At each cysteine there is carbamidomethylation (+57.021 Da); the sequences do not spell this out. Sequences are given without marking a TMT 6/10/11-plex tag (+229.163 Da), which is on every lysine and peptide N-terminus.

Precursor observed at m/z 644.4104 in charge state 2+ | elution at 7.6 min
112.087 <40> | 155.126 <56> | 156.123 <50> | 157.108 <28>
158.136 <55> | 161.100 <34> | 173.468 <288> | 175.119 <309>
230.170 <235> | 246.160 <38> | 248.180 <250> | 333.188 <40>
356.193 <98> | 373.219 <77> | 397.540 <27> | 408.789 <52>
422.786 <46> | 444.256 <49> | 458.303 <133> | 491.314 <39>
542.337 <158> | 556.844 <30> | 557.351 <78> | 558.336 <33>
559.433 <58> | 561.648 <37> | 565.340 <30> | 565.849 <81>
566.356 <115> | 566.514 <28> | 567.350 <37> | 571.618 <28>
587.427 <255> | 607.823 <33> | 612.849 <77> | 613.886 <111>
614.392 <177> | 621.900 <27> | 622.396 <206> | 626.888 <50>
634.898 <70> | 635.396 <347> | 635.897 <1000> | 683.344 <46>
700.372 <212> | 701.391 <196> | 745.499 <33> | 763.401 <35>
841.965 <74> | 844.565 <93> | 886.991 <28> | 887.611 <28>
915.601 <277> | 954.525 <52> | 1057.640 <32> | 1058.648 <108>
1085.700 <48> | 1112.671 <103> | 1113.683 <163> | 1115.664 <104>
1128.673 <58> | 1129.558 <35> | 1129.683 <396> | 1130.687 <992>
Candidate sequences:
1) KGTVAPTR	strong
Chemical formula: C51[13C]8H104N14[15N]2O15; Mass error: -1.1 ppm; Bond coverage: 5 of 7; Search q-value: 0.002; From protein: Oxidoreductase-like protein (CTHT_0016700, G0S2C0); Organism: Chaetomium thermophilum; Order taken from the database: G2-T3, P6-T7
Peak labels: immonium R-NH3 112.087, y1-H2O 157.108, y1 175.119, tag ion 230.170, y3-NH3 356.193, y3 373.219, b4²⁺ 422.786, y4 444.256, b5²⁺ 458.303, b7²⁺ 557.351, a1 559.433, b1 587.427, precursor-NH3²⁺ 635.897, y7 701.391, b3 745.499, b4 844.565, a5 887.611, b5 915.601

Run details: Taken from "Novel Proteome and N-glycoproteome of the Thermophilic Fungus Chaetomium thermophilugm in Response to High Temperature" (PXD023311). Sample: Thermochaetoides thermophila. The digesting enzyme was trypsin. Spectra were acquired by HCD fragmentation; the instrument was Q Exactive Plus.